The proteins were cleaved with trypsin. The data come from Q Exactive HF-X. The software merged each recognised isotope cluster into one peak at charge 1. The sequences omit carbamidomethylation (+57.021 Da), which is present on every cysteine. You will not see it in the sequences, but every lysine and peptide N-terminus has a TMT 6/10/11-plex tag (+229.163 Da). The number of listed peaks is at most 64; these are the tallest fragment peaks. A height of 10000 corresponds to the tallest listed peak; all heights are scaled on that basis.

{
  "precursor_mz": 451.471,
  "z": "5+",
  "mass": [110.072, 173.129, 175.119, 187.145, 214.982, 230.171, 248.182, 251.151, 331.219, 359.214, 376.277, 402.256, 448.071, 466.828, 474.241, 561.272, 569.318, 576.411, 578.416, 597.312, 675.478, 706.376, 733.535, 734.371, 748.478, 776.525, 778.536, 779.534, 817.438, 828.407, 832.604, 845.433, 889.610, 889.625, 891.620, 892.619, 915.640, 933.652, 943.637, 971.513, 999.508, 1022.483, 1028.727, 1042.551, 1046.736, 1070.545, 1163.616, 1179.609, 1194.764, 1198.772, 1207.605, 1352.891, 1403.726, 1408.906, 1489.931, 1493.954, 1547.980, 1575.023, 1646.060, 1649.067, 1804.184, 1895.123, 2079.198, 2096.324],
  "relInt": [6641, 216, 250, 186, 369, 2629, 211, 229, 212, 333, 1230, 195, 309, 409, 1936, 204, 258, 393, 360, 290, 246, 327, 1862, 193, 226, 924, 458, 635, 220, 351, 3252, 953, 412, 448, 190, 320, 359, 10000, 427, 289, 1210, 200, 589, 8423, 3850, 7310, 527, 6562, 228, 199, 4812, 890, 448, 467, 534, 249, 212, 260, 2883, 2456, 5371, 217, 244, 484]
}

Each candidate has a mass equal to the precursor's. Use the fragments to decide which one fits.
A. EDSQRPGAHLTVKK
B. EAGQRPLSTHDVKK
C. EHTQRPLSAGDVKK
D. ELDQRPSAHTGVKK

Option: A; peptide: EDSQRPGAHLTVKK. In terms of matched b and y ions, the counts are 14 for A, 5 for B, 6 for C and 7 for D.

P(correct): 0.99
Assigned peaks: y1 = 376.277, y2 = 733.535, y3 = 832.604, y4 = 933.652, y5 = 1046.736, y9 = 1408.906, y13 = 1895.123, b1 = 359.214, b2 = 474.241, b3 = 561.272, b5 = 845.433, b7 = 999.508, b8 = 1070.545, b9 = 1207.605, y4-H2O = 915.640, y5-H2O = 1028.727, y10-NH3 = 1547.980, b5-NH3 = 828.407, b11-H2O = 1403.726, a1 = 331.219, a5 = 817.438, a7 = 971.513, a8 = 1042.551, a9 = 1179.609, precursor-NH3^5 = 448.071, int(HL) = 251.151, immonium H = 110.072, intact tag = 230.171